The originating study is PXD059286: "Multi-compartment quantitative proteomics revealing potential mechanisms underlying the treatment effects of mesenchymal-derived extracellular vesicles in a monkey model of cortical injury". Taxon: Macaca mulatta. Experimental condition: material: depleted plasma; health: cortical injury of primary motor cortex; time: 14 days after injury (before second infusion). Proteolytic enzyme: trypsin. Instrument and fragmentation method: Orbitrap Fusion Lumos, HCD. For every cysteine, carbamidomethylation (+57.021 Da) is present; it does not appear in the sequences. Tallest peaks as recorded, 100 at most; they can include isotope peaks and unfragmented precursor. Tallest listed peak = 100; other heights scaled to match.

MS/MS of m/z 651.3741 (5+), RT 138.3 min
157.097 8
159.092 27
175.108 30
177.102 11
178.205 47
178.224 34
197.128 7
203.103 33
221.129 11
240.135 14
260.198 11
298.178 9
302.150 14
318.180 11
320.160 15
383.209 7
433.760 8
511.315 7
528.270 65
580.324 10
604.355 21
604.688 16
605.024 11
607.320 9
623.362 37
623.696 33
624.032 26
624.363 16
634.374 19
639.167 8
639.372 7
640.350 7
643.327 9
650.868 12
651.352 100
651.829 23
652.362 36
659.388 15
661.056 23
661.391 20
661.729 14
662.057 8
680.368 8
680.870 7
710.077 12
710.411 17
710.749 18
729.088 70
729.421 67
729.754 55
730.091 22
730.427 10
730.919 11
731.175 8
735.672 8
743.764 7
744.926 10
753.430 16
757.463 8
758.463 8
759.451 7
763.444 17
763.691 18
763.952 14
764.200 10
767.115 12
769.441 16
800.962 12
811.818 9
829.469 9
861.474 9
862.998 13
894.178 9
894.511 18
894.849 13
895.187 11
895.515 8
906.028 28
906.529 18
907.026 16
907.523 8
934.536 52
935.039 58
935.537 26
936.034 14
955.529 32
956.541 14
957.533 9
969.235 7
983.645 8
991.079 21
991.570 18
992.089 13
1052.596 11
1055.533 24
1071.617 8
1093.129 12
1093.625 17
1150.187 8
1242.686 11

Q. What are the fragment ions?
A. 260.198 [y2 +LK], 659.388 [y5 +YVH], 758.463 [y6 +V], 580.324 [y10++], 680.368 [y12++ +AE], 800.962 [y14++ +IK], 906.028 [y16++ +PI], 604.355 [y16+++], 934.536 [y17++ +G], 623.362 [y17+++], 991.079 [y18++ +L], 661.056 [y18+++], 710.077 [y19+++ +F], 1093.129 [y20++ +G], 729.088 [y20+++], 894.178 [y24+++], 203.103 [b2 +TT], 769.441 [b7], 955.529 [b8 +W], 298.178 [b3-H2O], 175.108 [a2], 197.128 [internal PV], 318.180 [internal LGF], 383.209 [internal PVW], 159.092 [immonium W], 604.688 [y16+++ iso1], 605.024 [y16+++ iso2], 623.696 [y17+++ iso1], 624.032 [y17+++ iso2], 624.363 [y17+++ iso3], 661.391 [y18+++ iso1], 661.729 [y18+++ iso2], 662.057 [y18+++ iso3], 680.870 [y12++ iso1], 710.411 [y19+++ iso1], 710.749 [y19+++ iso2], 729.421 [y20+++ iso1], 729.754 [y20+++ iso2], 730.091 [y20+++ iso3], 894.511 [y24+++ iso1], 894.849 [y24+++ iso2], 895.187 [y24+++ iso3], 906.529 [y16++ iso1], 907.026 [y16++ iso2], 907.523 [y16++ iso3], 935.039 [y17++ iso1], 935.537 [y17++ iso2], 936.034 [y17++ iso3], 1093.625 [y20++ iso1]

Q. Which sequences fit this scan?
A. TTIEKPVWLGFLGPIIKAETGDKVYVHLK
Est. probability: 0.99

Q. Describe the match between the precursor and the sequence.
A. Theory gives m/z 651.3737; the error is then +0.6 ppm.

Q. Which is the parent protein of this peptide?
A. Ceruloplasmin (CP, F7GFB4), residues 82 to 110; it is shared, with other genes numbering 1.

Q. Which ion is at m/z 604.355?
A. Assignment for m/z 604.355: y16+++, i.e. the last 16 residues (PIIKAETGDKVYVHLK), charge 3+.

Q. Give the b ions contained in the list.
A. b2, b7 and b8.